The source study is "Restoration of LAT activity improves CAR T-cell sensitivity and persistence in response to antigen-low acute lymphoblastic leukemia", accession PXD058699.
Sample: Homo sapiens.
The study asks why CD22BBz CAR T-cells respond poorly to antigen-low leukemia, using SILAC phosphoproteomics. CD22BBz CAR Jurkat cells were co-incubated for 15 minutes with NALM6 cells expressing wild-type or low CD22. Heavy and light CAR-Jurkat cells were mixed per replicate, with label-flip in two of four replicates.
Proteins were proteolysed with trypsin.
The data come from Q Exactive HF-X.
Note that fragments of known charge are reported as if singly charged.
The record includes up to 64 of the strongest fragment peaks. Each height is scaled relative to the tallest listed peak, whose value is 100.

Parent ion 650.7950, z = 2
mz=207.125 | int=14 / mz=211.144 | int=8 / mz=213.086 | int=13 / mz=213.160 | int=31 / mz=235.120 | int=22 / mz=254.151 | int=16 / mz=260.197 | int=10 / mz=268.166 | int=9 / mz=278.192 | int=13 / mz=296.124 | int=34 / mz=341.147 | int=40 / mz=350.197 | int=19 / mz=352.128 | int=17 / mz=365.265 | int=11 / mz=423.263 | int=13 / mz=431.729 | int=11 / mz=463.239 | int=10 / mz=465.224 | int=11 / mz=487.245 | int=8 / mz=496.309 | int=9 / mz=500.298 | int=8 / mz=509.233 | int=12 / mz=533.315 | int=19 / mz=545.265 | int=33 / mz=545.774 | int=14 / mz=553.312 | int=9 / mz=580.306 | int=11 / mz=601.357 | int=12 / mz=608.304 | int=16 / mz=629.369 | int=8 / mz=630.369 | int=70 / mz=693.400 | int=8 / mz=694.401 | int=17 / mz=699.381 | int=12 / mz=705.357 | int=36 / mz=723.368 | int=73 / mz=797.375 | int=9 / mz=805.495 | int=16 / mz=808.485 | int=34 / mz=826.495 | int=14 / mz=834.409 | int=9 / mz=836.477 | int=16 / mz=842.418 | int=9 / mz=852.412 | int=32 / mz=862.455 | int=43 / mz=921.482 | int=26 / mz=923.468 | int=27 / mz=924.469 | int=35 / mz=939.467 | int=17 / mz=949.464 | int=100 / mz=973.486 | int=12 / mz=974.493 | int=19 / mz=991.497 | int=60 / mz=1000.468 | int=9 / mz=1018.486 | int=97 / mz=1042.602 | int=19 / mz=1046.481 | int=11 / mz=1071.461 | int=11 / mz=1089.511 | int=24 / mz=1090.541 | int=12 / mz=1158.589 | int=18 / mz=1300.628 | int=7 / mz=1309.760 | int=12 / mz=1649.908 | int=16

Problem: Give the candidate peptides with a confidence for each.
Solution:
1. IAS[Phospho]PEGQDYLK (near certain, 99%)

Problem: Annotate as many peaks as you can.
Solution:
b3-H3PO4: 254.151
y2: 260.197
b3: 352.128
y3: 423.263
y10-H3PO4(2+): 545.265
y6-H2O: 705.357
y6: 723.368
y7: 852.412
y8: 949.464
y9-H3PO4: 1018.486